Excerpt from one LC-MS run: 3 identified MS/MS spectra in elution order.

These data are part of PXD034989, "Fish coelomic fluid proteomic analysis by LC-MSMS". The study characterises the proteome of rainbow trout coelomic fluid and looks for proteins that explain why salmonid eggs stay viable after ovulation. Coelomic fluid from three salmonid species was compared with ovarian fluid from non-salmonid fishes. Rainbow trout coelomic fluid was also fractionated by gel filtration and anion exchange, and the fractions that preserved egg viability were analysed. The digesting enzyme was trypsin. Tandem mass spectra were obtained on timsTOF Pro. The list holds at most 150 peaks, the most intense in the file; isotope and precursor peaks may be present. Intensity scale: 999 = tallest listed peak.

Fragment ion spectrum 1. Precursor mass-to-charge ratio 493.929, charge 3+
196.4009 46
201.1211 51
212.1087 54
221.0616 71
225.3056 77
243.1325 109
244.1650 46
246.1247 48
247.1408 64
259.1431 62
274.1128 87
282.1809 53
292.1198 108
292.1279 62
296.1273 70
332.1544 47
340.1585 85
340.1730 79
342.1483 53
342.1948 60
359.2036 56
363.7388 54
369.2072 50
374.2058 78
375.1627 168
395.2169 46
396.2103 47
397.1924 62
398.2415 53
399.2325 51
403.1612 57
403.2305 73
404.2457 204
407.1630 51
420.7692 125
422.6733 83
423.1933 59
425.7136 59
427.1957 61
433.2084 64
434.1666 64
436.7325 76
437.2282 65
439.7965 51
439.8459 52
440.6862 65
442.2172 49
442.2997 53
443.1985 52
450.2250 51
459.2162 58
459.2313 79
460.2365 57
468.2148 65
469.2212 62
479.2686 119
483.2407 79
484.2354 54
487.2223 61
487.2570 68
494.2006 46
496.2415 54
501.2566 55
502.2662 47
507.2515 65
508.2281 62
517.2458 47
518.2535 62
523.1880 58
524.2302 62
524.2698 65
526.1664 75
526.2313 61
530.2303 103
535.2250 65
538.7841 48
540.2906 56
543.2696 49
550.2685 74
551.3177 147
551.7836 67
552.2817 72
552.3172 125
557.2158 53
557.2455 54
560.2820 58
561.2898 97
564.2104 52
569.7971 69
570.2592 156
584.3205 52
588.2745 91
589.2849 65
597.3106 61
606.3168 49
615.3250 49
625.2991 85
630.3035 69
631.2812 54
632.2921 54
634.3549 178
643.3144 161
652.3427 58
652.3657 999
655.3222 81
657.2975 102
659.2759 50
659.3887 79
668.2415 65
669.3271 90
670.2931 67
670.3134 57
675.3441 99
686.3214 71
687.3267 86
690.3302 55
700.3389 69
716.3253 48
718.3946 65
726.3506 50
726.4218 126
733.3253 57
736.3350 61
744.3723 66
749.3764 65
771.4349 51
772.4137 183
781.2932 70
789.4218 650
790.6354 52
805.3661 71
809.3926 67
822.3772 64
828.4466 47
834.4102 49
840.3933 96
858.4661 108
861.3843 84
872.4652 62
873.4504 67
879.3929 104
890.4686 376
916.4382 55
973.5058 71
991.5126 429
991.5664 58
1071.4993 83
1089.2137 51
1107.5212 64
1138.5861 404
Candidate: LEVFTTHTFSGLK
Estimated probability: 99%
Precursor neutral mass: 1478.765 Da
Marked peaks: 652.37: y6 | 789.42: y7 | 991.51: y9 | 1138.59: y10 | 890.47: y8 | 404.25: y4 | 634.35: y6-H2O | 551.32: y5 | 243.13: b2 | 675.34: y12-NH3++ | 561.29: y10-NH3++ | 340.16: internal TTH | 436.73: y8-H2O++ | 973.51: y9-H2O | 569.80: y10++ | 487.26: y9-H2O++ | 873.45: y8-NH3 | 437.23: y8-NH3++ | 247.14: internal VF | 292.13: internal FSG | 872.47: y8-H2O | 342.19: b3 | 395.22: y7++

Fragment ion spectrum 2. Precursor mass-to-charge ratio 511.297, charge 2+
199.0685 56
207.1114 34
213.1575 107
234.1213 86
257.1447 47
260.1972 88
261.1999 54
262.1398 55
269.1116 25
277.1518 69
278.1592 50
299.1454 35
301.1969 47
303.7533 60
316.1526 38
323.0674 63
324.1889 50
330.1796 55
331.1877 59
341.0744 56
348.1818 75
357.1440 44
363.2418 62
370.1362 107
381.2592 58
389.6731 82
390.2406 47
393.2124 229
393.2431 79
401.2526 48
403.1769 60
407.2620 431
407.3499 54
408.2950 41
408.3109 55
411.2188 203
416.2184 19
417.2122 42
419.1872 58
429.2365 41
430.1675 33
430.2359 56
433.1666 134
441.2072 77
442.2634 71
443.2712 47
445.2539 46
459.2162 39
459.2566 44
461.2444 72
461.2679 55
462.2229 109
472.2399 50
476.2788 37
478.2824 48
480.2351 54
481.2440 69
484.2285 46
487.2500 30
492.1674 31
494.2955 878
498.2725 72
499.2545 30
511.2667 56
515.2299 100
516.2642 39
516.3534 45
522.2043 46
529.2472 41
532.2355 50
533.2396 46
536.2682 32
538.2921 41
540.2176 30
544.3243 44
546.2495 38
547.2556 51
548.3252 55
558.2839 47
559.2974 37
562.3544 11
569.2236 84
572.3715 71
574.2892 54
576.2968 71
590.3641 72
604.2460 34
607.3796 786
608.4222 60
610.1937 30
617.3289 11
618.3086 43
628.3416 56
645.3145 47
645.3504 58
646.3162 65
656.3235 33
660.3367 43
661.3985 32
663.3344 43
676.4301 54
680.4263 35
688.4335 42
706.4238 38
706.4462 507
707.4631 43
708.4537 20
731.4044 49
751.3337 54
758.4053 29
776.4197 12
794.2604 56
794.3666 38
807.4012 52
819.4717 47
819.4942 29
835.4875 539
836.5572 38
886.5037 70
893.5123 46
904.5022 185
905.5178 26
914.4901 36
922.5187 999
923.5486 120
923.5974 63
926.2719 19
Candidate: VSEVISFLK
Estimated probability: 99%
Precursor neutral mass: 1020.579 Da
Marked peaks: 922.52: y8 | 494.30: y4 | 607.38: y5 | 835.49: y7 | 706.45: y6 | 407.26: y3 | 904.50: y8-H2O | 213.16: internal VI | 260.20: y2 | 390.24: y3-NH3 | 688.43: y6-H2O | 316.15: b3 | 476.28: y4-H2O

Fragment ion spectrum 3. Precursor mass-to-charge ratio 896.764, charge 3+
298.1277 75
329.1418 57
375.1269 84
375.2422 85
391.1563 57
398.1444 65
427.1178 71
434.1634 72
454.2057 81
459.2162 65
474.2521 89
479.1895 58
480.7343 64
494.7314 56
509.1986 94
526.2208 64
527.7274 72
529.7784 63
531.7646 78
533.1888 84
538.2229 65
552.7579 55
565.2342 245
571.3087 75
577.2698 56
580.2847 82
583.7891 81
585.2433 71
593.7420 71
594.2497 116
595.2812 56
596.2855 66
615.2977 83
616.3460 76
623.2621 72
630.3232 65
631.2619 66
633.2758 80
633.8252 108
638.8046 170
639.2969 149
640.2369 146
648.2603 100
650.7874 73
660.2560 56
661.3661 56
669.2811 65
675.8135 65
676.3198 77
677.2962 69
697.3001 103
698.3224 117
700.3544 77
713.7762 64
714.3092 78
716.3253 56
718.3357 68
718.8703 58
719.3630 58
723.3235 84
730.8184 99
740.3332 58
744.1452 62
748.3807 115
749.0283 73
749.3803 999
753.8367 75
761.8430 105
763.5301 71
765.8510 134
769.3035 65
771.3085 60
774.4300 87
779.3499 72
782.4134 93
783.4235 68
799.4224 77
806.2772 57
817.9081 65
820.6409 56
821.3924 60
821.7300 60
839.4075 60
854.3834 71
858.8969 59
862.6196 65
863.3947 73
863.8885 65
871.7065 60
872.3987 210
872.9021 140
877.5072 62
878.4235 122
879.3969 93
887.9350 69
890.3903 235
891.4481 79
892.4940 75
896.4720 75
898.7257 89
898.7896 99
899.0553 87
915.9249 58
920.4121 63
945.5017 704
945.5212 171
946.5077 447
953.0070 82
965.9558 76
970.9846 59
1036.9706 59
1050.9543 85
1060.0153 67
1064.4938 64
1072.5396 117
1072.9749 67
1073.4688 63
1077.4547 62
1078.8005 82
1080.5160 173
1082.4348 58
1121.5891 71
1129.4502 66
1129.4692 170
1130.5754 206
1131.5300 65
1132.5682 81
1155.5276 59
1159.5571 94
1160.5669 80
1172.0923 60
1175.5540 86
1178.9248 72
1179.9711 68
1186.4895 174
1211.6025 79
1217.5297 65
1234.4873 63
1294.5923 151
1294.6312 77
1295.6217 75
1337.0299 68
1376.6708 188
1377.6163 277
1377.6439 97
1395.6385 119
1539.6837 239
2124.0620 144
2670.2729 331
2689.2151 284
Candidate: EEIKAEVC[+57.0215]ATYTYGQPVPGSVDFK
Estimated probability: 90%
Precursor neutral mass: 2687.270 Da
Marked peaks: 749.38: y7 | 945.50: y9 | 946.51: y9 isotope | 872.40: b15++ | 1130.58: y11 | 1376.67: y13-H2O | 638.80: b11-H2O++ | 1294.59: b11 | 639.30: b11-NH3++ | 872.90: b15++ isotope | 1395.64: b12 | 698.32: b12++ | 1377.64: b12-H2O | 700.35: b6 | 799.42: b7 | 571.31: b5 | 863.39: b15-H2O++ | 863.89: b15-H2O++ isotope | 1131.53: b10 | 821.39: y15-NH3++